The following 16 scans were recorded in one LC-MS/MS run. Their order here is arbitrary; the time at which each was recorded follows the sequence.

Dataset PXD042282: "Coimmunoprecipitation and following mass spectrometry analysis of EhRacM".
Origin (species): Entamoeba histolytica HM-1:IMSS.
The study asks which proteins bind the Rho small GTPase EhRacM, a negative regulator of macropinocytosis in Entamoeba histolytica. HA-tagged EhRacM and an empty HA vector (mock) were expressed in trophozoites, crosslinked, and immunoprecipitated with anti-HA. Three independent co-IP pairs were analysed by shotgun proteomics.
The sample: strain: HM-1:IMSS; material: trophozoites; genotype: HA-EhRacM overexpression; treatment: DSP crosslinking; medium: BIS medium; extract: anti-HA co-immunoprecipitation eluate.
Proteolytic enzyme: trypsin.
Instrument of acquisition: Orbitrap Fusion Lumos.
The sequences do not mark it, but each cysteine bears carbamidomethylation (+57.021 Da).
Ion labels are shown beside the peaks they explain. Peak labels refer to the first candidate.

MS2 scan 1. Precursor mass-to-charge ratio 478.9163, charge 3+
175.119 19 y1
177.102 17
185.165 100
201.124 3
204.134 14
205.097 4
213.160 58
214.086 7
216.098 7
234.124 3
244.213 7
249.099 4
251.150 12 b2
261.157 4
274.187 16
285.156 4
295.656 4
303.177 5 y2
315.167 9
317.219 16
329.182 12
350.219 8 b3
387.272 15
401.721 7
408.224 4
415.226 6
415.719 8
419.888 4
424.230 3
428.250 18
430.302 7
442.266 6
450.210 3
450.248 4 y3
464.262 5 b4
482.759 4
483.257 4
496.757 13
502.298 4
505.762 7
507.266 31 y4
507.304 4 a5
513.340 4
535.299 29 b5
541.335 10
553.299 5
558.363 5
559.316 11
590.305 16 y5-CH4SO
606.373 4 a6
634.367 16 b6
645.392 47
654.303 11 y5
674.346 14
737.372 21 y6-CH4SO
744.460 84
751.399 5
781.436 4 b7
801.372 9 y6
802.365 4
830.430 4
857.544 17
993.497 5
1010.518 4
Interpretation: LHVNAVFM[Oxidation]GFQR, 99%
Further peaks fit a co-eluting peptide: VLVSQLIGK, charge 2, m/z 478.81; its peaks: y2 204.134, b2 213.160, y3 317.219, y4 430.302, y5 558.363, y6 645.392, y7 744.460, y8 857.544
RT (min): 59.6

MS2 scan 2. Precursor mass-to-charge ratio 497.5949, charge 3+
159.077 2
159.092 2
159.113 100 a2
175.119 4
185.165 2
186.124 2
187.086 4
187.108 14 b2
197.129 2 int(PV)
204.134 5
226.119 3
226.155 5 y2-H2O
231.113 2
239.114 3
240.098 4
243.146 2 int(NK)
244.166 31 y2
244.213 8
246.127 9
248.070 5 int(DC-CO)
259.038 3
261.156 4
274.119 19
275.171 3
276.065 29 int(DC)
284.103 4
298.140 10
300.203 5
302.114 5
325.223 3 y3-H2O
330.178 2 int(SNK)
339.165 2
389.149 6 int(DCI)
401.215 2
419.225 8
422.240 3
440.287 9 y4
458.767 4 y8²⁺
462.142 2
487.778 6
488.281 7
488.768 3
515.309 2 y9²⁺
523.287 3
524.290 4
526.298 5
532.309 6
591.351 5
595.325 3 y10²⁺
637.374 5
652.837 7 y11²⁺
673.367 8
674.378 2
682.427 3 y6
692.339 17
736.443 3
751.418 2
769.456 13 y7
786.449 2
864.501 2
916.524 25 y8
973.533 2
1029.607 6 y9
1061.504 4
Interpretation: SVDCIFSNKPVPK, 99%
Further peaks fit a co-eluting peptide: DWCLGTNK, charge 2, m/z 497.23; its peaks: y2 261.156, b2 302.114, y4 419.225, b3 462.142, y5 532.309, y6 692.339
RT (min): 47.9

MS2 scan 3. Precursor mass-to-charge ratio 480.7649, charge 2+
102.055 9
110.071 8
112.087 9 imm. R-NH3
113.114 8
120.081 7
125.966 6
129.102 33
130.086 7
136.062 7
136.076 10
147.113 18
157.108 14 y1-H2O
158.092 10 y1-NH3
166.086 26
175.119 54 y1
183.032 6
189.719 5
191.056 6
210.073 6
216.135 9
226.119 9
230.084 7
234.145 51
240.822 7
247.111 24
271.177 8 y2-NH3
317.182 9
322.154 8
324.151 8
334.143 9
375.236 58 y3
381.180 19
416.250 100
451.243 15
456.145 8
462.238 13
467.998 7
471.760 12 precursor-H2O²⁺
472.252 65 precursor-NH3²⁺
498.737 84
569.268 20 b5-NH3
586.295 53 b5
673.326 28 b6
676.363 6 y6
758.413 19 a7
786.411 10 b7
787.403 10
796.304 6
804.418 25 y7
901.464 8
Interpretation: RQVSDSLR, 99%
RT (min): 21.9

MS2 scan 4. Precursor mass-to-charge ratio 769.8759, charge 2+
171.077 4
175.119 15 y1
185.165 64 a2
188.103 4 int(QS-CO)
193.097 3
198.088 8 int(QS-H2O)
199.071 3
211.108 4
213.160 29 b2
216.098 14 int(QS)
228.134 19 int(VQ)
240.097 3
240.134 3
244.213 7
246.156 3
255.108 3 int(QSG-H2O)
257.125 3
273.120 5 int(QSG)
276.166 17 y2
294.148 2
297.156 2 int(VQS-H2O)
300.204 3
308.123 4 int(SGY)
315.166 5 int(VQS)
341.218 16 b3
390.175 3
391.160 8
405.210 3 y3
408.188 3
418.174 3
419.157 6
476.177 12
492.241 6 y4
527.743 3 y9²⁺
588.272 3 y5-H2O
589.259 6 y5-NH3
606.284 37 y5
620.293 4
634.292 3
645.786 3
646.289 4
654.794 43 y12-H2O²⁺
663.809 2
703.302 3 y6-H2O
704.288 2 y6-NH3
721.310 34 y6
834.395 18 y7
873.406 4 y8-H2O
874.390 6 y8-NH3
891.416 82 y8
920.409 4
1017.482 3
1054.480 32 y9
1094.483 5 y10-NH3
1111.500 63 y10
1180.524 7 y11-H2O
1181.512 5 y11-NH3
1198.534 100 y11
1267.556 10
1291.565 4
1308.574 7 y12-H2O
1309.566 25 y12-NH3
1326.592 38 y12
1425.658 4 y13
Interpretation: IVQSGYGLDNSETR, 99%
RT (min): 41.3

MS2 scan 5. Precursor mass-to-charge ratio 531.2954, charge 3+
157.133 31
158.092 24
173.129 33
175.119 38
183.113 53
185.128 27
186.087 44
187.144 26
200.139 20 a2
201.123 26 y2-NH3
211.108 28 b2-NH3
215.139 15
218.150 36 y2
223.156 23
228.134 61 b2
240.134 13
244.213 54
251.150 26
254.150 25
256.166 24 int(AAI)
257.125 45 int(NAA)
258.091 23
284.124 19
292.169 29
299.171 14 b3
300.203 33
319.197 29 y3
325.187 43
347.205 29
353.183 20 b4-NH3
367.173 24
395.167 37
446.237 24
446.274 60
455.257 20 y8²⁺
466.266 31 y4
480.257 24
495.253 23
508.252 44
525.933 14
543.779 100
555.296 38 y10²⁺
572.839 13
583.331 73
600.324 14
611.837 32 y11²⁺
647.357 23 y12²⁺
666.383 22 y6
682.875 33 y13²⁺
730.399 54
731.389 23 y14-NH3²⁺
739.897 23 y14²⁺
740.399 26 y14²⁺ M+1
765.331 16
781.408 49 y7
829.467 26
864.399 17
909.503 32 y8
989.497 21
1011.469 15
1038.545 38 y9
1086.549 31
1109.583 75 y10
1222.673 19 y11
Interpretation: LNAAIAEKDSIFTAK, 99%
RT (min): 55.3

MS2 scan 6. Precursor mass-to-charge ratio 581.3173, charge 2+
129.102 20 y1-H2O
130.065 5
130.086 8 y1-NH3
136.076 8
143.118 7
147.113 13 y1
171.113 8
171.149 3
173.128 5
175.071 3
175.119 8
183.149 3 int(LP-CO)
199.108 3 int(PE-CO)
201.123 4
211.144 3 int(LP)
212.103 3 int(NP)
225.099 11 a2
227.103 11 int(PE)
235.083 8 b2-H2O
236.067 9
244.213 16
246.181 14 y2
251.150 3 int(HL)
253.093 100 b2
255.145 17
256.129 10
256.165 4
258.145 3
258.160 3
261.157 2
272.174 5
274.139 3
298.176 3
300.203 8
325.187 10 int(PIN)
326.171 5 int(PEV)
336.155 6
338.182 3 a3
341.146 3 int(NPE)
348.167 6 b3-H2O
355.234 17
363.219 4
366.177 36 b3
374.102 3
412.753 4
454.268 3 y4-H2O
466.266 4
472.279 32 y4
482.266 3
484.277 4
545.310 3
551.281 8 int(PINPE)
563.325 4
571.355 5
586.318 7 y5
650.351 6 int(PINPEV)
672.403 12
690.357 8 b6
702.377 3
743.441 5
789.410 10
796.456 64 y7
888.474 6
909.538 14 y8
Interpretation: DHLPINPEVK, 99%
RT (min): 44.0

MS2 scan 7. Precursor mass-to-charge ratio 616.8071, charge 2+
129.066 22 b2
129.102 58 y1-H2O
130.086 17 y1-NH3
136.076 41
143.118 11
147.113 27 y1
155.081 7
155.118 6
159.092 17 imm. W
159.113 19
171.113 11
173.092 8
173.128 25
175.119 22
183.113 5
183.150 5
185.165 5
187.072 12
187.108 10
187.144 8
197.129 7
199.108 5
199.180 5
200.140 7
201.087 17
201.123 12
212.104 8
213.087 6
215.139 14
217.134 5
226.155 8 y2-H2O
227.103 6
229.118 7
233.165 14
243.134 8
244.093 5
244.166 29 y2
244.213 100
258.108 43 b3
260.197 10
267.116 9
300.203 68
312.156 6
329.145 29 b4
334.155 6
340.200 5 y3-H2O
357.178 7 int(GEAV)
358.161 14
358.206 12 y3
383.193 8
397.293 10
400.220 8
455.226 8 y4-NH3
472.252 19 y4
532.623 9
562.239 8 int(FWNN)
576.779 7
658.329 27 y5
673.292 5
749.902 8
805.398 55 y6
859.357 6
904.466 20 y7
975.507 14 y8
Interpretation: AGEAVFWNNPK, 99%
RT (min): 55.5

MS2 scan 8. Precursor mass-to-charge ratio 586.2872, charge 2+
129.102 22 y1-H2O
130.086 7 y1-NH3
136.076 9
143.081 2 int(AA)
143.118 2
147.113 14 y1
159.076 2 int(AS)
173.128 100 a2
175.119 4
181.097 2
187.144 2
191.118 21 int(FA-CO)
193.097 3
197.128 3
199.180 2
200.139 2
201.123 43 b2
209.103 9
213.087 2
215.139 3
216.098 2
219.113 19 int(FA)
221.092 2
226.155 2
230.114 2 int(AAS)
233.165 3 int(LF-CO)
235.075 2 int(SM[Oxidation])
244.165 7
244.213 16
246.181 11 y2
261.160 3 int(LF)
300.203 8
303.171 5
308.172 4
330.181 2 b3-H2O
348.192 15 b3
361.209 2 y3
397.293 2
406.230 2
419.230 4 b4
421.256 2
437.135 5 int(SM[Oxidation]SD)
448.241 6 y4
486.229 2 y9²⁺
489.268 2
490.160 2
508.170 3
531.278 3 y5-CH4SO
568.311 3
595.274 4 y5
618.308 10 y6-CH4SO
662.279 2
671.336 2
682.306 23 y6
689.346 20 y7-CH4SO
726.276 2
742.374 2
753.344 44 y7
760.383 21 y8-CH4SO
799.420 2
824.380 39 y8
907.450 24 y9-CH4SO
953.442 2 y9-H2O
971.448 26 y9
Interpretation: SLFAASM[Oxidation]SDVK, 99%
RT (min): 47.2

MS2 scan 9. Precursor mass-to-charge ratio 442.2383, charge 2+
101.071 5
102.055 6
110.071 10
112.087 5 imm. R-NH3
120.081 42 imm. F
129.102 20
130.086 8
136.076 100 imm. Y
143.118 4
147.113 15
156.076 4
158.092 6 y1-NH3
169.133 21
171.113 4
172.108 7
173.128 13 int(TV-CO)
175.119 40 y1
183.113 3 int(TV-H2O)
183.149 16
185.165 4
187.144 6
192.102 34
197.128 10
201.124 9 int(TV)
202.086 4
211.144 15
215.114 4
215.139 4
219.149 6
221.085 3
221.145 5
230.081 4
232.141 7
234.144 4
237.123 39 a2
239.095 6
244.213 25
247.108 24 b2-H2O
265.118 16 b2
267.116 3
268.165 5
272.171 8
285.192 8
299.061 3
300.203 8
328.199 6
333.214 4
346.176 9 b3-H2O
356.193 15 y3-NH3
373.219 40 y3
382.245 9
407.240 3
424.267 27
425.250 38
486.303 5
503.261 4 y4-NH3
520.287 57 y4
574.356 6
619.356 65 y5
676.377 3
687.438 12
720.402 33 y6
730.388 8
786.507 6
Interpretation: YTVFPTR, 99%
RT (min): 48.1

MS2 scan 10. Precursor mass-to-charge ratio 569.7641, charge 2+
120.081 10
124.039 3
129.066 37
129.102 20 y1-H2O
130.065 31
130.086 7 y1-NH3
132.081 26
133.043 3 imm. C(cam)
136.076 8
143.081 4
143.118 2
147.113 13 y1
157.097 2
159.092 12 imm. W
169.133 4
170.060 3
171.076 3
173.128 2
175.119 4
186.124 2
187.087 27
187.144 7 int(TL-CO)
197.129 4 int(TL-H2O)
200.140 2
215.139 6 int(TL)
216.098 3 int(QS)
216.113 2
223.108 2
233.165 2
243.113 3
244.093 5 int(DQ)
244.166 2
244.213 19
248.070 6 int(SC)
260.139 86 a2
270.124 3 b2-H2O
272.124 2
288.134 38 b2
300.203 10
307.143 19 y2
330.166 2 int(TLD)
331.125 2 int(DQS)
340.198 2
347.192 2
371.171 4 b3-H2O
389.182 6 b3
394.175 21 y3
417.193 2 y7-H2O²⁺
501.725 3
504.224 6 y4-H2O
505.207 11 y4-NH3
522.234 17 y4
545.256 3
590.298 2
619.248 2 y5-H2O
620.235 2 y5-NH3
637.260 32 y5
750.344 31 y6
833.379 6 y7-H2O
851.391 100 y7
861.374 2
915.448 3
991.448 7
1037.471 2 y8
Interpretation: TWTLDQSCK, 99%
RT (min): 46.0

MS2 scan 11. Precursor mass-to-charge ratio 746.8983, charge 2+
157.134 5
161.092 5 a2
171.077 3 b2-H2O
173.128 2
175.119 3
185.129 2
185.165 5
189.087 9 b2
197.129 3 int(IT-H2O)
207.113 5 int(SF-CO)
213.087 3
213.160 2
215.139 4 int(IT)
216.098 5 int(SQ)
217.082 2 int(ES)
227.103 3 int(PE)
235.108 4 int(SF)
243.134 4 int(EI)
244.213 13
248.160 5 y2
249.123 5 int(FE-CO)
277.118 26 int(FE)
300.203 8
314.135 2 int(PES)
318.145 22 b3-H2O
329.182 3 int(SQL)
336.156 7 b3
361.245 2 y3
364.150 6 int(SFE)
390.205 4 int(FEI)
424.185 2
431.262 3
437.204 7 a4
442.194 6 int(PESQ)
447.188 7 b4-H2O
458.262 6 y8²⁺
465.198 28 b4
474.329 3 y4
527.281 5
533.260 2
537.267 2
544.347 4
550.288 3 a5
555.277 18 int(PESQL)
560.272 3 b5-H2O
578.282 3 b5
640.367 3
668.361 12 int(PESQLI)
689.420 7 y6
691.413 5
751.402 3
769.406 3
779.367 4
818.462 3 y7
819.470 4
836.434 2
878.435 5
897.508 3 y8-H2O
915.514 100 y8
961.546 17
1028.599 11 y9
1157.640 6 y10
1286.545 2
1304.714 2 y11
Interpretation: TSFEIPESQLITK, 99%
RT (min): 67.2

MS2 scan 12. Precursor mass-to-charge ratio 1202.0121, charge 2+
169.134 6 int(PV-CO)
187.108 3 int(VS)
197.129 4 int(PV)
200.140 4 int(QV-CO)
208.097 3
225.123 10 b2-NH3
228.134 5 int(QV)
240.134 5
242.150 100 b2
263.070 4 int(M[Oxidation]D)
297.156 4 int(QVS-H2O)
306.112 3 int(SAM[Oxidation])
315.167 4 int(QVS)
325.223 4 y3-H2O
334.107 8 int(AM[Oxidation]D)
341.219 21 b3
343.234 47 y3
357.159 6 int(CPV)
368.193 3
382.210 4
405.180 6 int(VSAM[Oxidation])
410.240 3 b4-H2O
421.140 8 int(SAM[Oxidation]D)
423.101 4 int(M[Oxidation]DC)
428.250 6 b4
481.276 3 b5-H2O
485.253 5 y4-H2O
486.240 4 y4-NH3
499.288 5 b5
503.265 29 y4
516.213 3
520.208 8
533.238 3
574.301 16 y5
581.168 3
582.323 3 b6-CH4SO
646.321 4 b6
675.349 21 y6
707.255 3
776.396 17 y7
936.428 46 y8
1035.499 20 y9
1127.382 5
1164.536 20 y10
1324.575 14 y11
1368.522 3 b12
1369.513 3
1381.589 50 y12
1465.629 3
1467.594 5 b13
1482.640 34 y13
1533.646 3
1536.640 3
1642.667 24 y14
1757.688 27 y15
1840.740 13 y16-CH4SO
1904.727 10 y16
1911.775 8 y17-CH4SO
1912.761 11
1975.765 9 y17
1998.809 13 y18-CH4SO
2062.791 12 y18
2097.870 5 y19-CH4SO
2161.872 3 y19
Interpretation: IQVSAM[Oxidation]DCTGCEVCTTACPVK, 99%
RT (min): 47.7

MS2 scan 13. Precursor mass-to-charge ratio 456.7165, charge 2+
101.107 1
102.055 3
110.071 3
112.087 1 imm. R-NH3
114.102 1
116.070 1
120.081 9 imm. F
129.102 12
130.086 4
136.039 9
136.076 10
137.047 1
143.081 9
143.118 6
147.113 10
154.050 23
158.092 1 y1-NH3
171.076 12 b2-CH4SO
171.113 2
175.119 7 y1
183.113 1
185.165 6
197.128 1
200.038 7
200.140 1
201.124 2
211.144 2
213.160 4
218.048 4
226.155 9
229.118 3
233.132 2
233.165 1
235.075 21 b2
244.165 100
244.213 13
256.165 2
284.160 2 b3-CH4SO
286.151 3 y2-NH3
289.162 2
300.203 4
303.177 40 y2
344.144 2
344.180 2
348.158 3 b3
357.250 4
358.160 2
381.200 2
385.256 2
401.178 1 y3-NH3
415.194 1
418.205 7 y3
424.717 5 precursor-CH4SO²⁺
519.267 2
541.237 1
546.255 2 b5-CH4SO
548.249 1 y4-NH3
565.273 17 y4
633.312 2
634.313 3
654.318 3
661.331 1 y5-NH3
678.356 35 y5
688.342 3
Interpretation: SM[Oxidation]LFDQR, 99%
RT (min): 38.6

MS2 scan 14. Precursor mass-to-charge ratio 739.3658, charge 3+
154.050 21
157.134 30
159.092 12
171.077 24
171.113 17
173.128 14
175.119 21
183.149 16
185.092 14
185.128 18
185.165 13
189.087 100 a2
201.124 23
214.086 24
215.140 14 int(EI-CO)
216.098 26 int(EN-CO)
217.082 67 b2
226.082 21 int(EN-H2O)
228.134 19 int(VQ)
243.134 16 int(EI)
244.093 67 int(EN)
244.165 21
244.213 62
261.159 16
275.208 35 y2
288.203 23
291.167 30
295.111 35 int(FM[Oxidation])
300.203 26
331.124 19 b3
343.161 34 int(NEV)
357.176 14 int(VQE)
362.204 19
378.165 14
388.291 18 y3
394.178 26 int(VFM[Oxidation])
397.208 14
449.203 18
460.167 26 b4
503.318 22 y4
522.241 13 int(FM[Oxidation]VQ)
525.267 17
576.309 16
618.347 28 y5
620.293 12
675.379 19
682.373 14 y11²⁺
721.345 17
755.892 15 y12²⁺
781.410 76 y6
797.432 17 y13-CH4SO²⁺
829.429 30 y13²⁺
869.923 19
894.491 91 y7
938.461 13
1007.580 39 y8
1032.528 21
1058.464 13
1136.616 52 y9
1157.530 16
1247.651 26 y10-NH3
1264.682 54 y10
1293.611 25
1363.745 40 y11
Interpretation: SENEVFM[Oxidation]VQEILYDDIKK, 99%
RT (min): 79.6

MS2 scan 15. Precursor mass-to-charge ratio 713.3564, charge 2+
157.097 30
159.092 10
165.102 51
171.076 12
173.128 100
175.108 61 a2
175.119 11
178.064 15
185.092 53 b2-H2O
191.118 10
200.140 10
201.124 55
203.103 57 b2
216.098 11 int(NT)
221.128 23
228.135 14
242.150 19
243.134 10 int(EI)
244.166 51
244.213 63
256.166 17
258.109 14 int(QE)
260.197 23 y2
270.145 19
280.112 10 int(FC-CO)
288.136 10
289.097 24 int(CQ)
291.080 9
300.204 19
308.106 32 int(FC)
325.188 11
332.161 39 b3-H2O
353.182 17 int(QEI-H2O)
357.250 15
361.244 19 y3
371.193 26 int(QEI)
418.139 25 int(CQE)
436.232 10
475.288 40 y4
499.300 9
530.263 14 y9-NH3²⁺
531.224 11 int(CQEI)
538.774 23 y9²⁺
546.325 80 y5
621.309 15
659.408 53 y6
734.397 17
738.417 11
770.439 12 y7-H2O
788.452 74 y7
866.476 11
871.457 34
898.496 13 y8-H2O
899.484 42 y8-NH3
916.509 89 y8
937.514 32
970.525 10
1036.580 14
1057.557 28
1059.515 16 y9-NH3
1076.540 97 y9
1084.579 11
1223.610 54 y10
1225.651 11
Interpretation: TTFCQEIANTLK, 99%
Further peaks fit a co-eluting peptide: SLSTVAQFAYLPK, charge 2, m/z 712.89; its peaks: b2 201.124, y2 244.166, y3 357.250, y6 738.417, y7 866.476, y8 937.514, y9 1036.580
RT (min): 70.7

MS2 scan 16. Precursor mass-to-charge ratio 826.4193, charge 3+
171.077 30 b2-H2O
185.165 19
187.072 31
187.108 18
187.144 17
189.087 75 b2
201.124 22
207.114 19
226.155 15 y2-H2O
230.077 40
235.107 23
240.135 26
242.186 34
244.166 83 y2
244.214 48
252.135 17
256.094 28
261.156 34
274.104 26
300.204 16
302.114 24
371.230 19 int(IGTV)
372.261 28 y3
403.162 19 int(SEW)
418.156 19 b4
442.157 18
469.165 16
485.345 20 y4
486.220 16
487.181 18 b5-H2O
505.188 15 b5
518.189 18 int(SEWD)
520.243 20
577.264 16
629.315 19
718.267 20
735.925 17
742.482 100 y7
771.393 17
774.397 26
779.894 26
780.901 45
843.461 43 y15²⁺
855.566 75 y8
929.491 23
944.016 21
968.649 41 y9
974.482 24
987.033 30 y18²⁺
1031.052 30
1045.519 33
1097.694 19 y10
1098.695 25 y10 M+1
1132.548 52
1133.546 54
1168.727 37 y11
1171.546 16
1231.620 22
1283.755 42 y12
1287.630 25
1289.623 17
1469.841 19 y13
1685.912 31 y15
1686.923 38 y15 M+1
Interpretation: STNDSSTVSEWDAEIIGTVLKPK, 99%
RT (min): 83.1